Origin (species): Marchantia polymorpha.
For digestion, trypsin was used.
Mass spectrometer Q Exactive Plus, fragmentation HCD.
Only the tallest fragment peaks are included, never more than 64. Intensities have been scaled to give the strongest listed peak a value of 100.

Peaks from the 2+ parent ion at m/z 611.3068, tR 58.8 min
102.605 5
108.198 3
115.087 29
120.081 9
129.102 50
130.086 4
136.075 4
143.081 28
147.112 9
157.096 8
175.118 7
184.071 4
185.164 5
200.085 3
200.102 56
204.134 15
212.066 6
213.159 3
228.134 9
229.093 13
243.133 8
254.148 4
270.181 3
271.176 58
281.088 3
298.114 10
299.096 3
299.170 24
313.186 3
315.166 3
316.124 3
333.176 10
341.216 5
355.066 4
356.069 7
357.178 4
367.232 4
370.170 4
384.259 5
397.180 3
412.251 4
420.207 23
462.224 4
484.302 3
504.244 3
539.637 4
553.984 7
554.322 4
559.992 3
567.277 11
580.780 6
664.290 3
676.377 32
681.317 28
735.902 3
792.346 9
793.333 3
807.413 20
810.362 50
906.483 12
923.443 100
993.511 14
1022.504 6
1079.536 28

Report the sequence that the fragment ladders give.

Precursor m/z = 611.3068, charge = 2+, neutral mass = 1220.599 Da.

The y-ion series, read from the C-terminus, with a start of 19.018 (water plus a proton):
y1 147.112: +128.094 = K
y2 204.134: +57.022 = G
y3 333.176: +129.042 = E
y4 420.207: +87.031 = S
y5 567.277: +147.070 = F
y6 681.317: +114.040 = N
y7 810.362: +129.045 = E
y8 923.443: +113.081 = L/I
y9 1022.504: +99.061 = V
y10 1079.536: +57.032 = G
From the final y ion to the full peptide (MH+): 142.07 = a mass that would fit A + A

With a proton (1.007) as the starting point, the b ladder from the N-terminus reads:
b2 143.081: +142.074 = a mass that would fit A + A
b3 200.102: +57.021 = G
b4 299.170: +99.068 = V
b5 412.251: +113.081 = L/I

What the steps support is <142.074>GVLENFSEGK; they leave the rest open. L = Leu or Ile.

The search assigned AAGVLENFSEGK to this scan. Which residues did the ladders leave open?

The gap of 142.074 is AA, calculated 142.074.
Whole peptide: calculated 1220.604 Da, measured 1220.599.

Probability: 0.99
Interpreted peaks: 115.087: a(2), 120.081: Imm-F, 129.102: y(1)-H2O, 130.086: y(1)-NH3, 143.081: b(2), 147.112: y(1), 157.096: internal GV, 185.164: internal VL-CO, 200.102: b(3), 204.134: y(2), 213.159: internal VL, 228.134: internal AGV, 243.133: internal LE, 270.181: internal GVL, 271.176: a(4), 299.170: b(4), 315.166: y(3)-H2O, 333.176: y(3), 341.216: internal AGVL, 357.178: internal LEN, 384.259: a(5), 412.251: b(5), 420.207: y(4), 462.224: y(8)++, 504.244: internal LENF, 567.277: y(5), 664.290: y(6)-NH3, 681.317: y(6), 792.346: y(7)-H2O, 793.333: y(7)-NH3, 810.362: y(7), 923.443: y(8), 1022.504: y(9), 1079.536: y(10)